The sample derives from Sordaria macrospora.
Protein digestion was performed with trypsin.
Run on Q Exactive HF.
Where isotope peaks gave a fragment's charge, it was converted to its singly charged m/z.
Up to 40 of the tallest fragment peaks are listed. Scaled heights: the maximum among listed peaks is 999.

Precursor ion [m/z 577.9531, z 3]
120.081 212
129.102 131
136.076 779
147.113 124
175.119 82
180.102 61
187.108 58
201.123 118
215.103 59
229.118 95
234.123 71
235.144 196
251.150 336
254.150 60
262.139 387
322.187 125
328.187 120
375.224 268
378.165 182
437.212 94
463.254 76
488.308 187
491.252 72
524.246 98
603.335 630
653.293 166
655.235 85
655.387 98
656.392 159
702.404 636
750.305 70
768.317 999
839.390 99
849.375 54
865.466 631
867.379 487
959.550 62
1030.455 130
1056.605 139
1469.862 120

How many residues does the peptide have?
Residues: 15.

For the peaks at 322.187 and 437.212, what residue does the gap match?
The distance between the peaks is 115.025, which fits the residue mass of aspartate (D), 115.027.

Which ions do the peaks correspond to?
129.102 y1-H2O+, 136.076 immonium Y, 147.113 y1+, 187.108 DV-CO internal, 201.123 DI-CO internal, 215.103 DV internal, 229.118 DI internal, 251.150 b2+, 262.139 y2+, 322.187 b3+, 328.187 VDI internal, 375.224 y3+, 378.165 DVY internal, 437.212 b4+, 488.308 y4+, 491.252 YVDI internal, 524.246 b5+, 603.335 y5+, 653.293 b6+, 702.404 y6+, 750.305 b7-H2O+, 768.317 b7+, 839.390 a8+, 849.375 b8-H2O+, 865.466 y7+, 867.379 b8+, 1030.455 b9+

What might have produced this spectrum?
  LHADSEDVYVDILDK	99%

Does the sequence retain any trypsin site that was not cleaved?
None present.